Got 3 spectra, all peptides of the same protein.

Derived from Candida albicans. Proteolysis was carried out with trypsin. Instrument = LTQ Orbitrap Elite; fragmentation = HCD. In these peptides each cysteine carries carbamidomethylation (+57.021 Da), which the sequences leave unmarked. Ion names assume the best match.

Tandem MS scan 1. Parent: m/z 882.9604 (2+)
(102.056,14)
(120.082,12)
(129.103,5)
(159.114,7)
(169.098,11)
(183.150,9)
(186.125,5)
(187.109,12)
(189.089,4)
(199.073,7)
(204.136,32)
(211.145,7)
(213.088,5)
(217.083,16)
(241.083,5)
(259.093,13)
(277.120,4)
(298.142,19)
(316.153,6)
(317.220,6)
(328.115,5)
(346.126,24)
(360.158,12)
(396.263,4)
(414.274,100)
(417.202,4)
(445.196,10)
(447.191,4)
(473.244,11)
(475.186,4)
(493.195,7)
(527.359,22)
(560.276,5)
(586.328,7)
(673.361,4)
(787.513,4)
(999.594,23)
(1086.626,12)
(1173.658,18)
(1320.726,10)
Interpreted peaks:
204.136 y2+
317.220 y3+
414.274 y4+
527.359 y5+
787.513 y7+
999.594 y9+
1086.626 y10+
1173.658 y11+
1320.726 y12+
187.109 b2+
316.153 b3+
445.196 b4+
129.103 y1-H2O+
186.125 y2-H2O+
396.263 y4-H2O+
169.098 b2-H2O+
298.142 b3-H2O+
159.114 a2+
417.202 a4+
183.150 internal LP-CO
189.089 internal SE-CO
199.073 internal SE-H2O
211.145 internal LP
213.088 internal PD
217.083 internal SE
241.083 internal EE-H2O
259.093 internal EE
277.120 internal EF
328.115 internal SEE-H2O
346.126 internal SEE
360.158 internal PDF
447.191 internal SPDF
473.244 internal PDFI
493.195 internal SEEF
586.328 internal PDFIL
102.056 Imm-E
120.082 Imm-F
Interpretation: VSEEFSSPDFILPIGK 99%

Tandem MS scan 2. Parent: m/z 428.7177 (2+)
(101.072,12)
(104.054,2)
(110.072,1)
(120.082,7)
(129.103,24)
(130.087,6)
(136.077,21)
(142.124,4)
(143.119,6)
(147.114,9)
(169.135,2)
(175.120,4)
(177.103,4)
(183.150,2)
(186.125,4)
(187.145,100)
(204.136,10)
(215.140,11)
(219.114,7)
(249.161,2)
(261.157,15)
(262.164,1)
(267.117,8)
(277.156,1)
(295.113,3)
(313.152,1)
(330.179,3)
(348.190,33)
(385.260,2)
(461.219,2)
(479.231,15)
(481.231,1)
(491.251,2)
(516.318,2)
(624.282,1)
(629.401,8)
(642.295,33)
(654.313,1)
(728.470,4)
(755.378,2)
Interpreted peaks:
147.114 y1+
204.136 y2+
261.157 y3+
348.190 y4+
479.231 y5+
642.295 y6+
755.378 y7+
215.140 b2+
129.103 y1-H2O+
130.087 y1-NH3+
186.125 y2-H2O+
330.179 y4-H2O+
461.219 y5-H2O+
624.282 y6-H2O+
187.145 a2+
249.161 internal LY-CO
267.117 internal YM-CO
277.156 internal LY
295.113 internal YM
104.054 Imm-M
136.077 Imm-Y
Interpretation: TLYMSGGK 99%

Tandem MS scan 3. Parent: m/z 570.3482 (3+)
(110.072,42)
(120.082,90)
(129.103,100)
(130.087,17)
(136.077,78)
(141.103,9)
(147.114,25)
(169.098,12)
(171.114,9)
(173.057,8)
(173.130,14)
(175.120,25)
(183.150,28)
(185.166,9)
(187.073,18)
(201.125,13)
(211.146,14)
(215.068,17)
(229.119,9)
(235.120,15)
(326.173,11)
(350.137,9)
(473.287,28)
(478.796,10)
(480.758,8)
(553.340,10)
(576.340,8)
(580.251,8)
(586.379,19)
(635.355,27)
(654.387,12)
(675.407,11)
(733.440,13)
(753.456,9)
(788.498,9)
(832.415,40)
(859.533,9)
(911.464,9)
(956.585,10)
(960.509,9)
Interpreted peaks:
147.114 y1+
576.340 y5+
675.407 y6+
788.498 y7+
859.533 y8+
956.585 y9+
478.796 y9++
201.125 b2+
654.387 b6+
753.456 b7+
129.103 y1-H2O+
130.087 y1-NH3+
173.130 a2+
Interpretation: SIKPLDVPAIVDSVKK 99%

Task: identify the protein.
Pyruvate dehydrogenase E1 component subunit beta (PDB1, Q5A5V6).

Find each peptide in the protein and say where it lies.
TLYMSGGK (149-156), VSEEFSSPDFILPIGK (231-246), SIKPLDVPAIVDSVKK (290-305).

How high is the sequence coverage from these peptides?
40 of 379 residues covered (11%).